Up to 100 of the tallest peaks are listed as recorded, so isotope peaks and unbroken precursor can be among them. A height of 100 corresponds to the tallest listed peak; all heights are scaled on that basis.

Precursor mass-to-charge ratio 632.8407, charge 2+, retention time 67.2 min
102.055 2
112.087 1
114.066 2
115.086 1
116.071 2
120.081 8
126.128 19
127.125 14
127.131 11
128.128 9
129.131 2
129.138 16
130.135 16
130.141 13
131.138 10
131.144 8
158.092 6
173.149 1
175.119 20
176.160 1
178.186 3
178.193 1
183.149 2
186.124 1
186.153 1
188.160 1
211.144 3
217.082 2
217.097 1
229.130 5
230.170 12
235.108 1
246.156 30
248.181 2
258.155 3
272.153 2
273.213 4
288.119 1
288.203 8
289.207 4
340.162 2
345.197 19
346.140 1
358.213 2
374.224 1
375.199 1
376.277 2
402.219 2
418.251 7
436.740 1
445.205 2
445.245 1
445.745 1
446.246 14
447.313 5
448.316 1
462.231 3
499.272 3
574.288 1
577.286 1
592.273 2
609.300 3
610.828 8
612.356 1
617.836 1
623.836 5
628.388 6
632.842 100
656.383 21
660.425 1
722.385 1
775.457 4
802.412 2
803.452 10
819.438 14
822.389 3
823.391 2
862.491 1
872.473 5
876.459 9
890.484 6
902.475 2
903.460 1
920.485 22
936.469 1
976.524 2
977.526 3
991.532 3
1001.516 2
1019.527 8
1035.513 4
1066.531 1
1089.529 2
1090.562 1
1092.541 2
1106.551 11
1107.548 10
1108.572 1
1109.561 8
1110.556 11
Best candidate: [TMT6plex]-DTPLFSEAR
Probability: 99%
Modifications: a TMT 6/10/11-plex tag on the N-terminus
Species: Homo sapiens
Stretches of unproven order: none
Peak labels: 632.842: precursor^2; 246.156: y2; 920.485: y8; 656.383: b4; 175.119: y1; 345.197: b1; 126.128: reporter; 130.135: reporter; 129.138: reporter; 819.438: y7; 446.246: b2; 127.125: reporter; 130.141: reporter; 230.170: cleaved tag; 127.131: reporter; 803.452: b5; 131.138: reporter; 128.128: reporter; 1019.527: b7; 131.144: reporter; 120.081: imm(F); 418.251: a2; 890.484: b6; 158.092: y1-NH3; 628.388: a4; 623.836: precursor-H2O^2; 229.130: y2-NH3; 872.473: b6-H2O; 775.457: a5; 991.532: a7; 609.300: y5; 462.231: y4; 211.144: int PL; 1001.516: b7-H2O; 129.131: reporter; 217.082: int SE; 902.475: y8-H2O; 445.205: y4-NH3; 102.055: imm(E); 183.149: int PL-CO; 592.273: y5-NH3; 358.213: int PLF; 802.412: y7-NH3; 722.385: y6; 112.087: imm(R-NH3); 217.097: int FS-H2O; 862.491: a6; 288.119: int SEA; 903.460: y8-NH3; 1090.562: b8; 375.199: y3; 445.245: int PLFS; 235.108: int FS; 574.288: int PLFSE

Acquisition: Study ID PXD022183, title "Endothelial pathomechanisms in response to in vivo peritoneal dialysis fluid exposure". This one is from Homo sapiens. The peptides come from proteins digested with trypsin. The instrument in this experiment was Q Exactive; ions were fragmented by HCD.